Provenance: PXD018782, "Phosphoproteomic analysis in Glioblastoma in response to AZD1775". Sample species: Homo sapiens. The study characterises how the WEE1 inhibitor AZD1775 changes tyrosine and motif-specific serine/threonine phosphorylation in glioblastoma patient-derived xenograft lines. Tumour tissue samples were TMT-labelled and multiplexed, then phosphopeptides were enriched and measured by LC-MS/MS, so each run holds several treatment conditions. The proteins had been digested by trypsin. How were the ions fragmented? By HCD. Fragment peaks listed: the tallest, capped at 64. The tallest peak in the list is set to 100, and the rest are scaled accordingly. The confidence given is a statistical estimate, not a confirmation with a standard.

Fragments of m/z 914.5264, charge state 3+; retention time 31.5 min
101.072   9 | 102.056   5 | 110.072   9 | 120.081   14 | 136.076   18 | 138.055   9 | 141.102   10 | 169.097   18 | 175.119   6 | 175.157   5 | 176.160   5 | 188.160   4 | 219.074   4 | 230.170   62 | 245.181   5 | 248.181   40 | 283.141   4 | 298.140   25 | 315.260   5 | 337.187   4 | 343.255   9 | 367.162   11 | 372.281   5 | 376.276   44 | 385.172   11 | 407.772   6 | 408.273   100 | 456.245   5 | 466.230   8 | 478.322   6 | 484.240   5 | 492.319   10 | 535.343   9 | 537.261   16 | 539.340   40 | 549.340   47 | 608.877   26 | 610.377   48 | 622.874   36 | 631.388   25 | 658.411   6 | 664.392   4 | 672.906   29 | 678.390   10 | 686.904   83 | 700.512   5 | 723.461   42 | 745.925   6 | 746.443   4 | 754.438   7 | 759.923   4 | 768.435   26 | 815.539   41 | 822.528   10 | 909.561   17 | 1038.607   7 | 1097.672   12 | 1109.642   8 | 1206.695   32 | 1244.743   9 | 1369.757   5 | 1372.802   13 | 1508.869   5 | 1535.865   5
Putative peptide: [+229.1629]-LK[+229.1629]DPANFQYPAESVLAYK[+229.1629]
Certainty: 0.99
Modifications: a TMT 6/10/11-plex tag on the N-terminus, a TMT 6/10/11-plex tag on K2 and a TMT 6/10/11-plex tag on K18
Elemental formula: C120[13C]12H204N25[15N]3O34
Monoisotopic mass: 2740.5408 Da
Explained intensity: 76%
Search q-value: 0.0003
Protein: NAD(P)H dehydrogenase [quinone] 1 (NQO1, P15559)
Position in protein: 60-77
Measured neutral mass: 2740.557 Da
Fragment ions:
408.273,b(3)^2+
686.904,b(8)^2+
230.170,whole tag
610.377,y(3)
549.340,b(6)^2+
376.276,y(1)
723.461,y(4)
815.539,b(3)
539.340,y(2)
622.874,b(7)^2+
1206.695,y(9)
768.435,b(9)^2+
298.140,internal PAE
136.076,Imm-Y
169.097,internal PA
909.561,y(6)
120.081,Imm-F
1372.802,b(8)
1097.672,b(6)
385.172,internal PAES
822.528,y(5)
492.319,b(5)^2+
678.390,b(8)-17^2+
141.102,internal PA-28
101.072,Imm-Q
343.255,b(1)
1244.743,b(7)
1109.642,y(8)
1038.607,y(7)
1535.865,b(9)
484.240,internal PAESV
315.260,a(1)
700.512,b(2)
1369.757,y(10)
102.056,Imm-E
283.141,internal PAN
759.923,b(9)-17^2+